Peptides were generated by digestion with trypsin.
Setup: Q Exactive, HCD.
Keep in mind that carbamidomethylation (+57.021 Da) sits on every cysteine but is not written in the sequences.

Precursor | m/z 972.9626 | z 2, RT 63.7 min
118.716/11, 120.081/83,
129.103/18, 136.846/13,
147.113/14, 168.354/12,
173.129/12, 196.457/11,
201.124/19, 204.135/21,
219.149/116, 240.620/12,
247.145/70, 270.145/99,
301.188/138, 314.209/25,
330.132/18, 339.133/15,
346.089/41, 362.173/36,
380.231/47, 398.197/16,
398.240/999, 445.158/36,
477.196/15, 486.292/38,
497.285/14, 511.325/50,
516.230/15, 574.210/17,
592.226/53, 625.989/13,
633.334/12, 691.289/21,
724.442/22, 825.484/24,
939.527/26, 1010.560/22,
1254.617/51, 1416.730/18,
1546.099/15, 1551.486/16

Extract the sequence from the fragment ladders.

The precursor, m/z 972.9626 with charge state 2+, has neutral mass 1943.911 Da.

Take water plus a proton (19.018) as the start and read the y series from the C-terminus:
y1 147.113: +128.095 = K
y2 204.135: +57.022 = G
y3 301.188: +97.053 = P
y4 398.240: +97.052 = P
y5 511.325: +113.085 = L/I
y? 724.442: +213.117 = possibly G + R, or N + V
y? 825.484: +101.042 = T
y? 939.527: +114.043 = N
y? 1010.560: +71.033 = A
From the final y ion to the full peptide (MH+): 934.36 = a gap (residues unknown)

b ladder, read from the N-terminal end, beginning with a proton (1.007):
b2 247.145: +246.138 = possibly F + V
b3 362.173: +115.028 = D
b4 477.196: +115.023 = D
b5 592.226: +115.030 = D
b6 691.289: +99.063 = V

Joining the ladders at b 691.289 and y 1010.560: 244.08 = possibly D + E, or M(+15.99) + P

From these steps alone: [246.138 Da]DDDV[244.08 Da]ANT[213.117 Da]LPPGK. Mass does not tell L from I, so L stands for either.

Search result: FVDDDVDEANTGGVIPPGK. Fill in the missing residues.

- FV: calculated 246.137, observed 246.138
- DE: calculated 244.070, observed 244.08
- GGV: calculated 213.111, observed 213.117
The peptide's calculated mass is 1943.911 Da.

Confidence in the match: 0.99
Annotated peaks: 398.240 y4, 301.188 y3, 219.149 a2, 120.081 immonium F, 247.145 b2, 592.226 b5, 511.325 y5, 380.231 y4-H2O, 346.089 internal-DDD, 362.173 b3, 445.158 internal-VDDD, 939.527 y10, 825.484 y9, 724.442 y8, 1010.560 y11, 691.289 b6, 204.135 y2, 330.132 internal-VDD, 129.103 y1-H2O, 574.210 b5-H2O, 477.196 b4, 147.113 y1